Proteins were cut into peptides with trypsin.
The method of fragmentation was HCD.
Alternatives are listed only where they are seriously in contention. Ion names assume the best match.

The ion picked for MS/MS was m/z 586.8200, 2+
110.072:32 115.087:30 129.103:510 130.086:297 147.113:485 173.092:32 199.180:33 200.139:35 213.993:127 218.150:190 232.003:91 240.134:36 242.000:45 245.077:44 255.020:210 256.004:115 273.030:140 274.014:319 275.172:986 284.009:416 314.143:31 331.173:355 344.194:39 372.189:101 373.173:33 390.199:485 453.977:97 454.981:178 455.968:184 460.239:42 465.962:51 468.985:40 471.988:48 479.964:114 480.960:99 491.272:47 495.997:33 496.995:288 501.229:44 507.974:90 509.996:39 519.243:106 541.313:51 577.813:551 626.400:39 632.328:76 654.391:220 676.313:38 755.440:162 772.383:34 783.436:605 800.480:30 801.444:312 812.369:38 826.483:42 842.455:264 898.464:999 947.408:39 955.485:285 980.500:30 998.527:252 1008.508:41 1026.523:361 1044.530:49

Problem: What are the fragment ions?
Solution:
y1 +K	147.113
y2 +A	218.150
y3 +G	275.172
y4 +N(+0.98)	390.199
y5 +E	519.243
y6 +L	632.328
y8 +PL	842.455
b3 +SSR	331.173
b5 +PL	541.313
b6 +L	654.391
b7 +E	783.436
b8 +N(+0.98)	898.464
b9 +G	955.485
b10 +A	1026.523
y1-H2O	129.103
y1-NH3	130.086
y2-H2O	200.139
y4-H2O	372.189
y4-NH3	373.173
y5-H2O	501.229
y9-NH3++	491.272
b3-NH3	314.143
b10-H2O	1008.508
a6	626.400
a7	755.440
a10	998.527
precursor-H2O++	577.813
int(EN(+0.98))	245.077

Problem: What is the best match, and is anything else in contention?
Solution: SSRPLLEN(+0.98)GAK, probability 0.99

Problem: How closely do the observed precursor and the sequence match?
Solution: The expected m/z is 586.8171, making the error +4.9 ppm.

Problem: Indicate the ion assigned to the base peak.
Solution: Identity of m/z 898.464: b8 - the first 8 residues (SSRPLLEN), charge 1+.

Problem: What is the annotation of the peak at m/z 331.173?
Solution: The m/z 331.173 peak is b3, meaning the first 3 residues (SSR), charge 1+.

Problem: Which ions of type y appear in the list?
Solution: y1, y2, y3, y4, y5, y6 and y8.